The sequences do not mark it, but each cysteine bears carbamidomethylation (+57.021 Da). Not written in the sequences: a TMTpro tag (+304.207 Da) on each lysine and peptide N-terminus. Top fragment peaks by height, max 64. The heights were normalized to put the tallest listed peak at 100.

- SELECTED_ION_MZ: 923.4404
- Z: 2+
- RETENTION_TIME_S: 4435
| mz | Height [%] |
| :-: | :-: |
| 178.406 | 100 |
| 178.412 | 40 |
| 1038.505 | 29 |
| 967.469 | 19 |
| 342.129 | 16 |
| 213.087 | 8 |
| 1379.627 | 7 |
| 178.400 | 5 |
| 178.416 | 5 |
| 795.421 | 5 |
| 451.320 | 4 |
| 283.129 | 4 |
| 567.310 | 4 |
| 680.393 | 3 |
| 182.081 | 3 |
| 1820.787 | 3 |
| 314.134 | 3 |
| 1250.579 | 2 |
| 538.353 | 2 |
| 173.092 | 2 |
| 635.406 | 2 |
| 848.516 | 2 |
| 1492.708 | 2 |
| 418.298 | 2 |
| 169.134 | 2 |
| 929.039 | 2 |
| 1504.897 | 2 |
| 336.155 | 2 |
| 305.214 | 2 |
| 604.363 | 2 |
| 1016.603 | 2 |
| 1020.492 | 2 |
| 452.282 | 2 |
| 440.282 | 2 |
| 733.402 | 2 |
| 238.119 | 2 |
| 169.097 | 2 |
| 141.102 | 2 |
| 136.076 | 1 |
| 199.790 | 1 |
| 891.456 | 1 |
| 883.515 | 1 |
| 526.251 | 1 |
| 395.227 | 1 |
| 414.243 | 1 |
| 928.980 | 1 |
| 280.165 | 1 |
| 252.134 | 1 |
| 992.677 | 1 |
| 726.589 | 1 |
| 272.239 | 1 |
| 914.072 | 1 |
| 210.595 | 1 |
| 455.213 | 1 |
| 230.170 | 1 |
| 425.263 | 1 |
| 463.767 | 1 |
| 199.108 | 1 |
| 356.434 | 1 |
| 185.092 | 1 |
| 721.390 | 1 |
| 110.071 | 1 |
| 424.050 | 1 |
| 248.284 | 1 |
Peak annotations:
- 136.076: immonium Y
- 182.081: y(1)
- 283.129: y(2)
- 305.214: whole tag
- 336.155: y(3)-18
- 342.129: internal-PDE
- 452.282: b(1)
- 455.213: internal-PDEI
- 526.251: internal-PDEIA
- 567.310: b(2)
- 680.393: b(3)
- 795.421: b(4)
- 967.469: b(6)
- 1020.492: b(7)-18
- 1038.505: b(7)
- 1250.579: b(9)
- 1379.627: b(10)
- 1492.708: b(11)
Peptide call: FDLDGDAPDEIATY (0.99)
Modified residues: only the fixed ones; Calculated monoisotopic mass: 1844.8641 Da; Share of listed intensity explained: 32%; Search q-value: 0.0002; Source protein: Serine/threonine-protein kinase WNK2 (WNK2, Q9Y3S1); Position in protein: 1218-1231; Protein's organism: Homo sapiens; Cleavage: one end was not made by the enzyme; Residues the ladder does not order: G5-D6, P8-D9

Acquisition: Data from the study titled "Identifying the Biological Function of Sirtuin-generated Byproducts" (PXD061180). Sample: Homo sapiens. Sample conditions: strain: HCT116; material: cell lysate; extract: soluble fraction after 48-58 °C heat gradient; multiplexed treatments: water control, O-acetyl-ADP-ribose, ADP-ribose, nicotinamide, NAD, AMP (1 mM each). The proteins were cleaved with trypsin. Fragmentation by HCD; spectra measured on Orbitrap Fusion Lumos.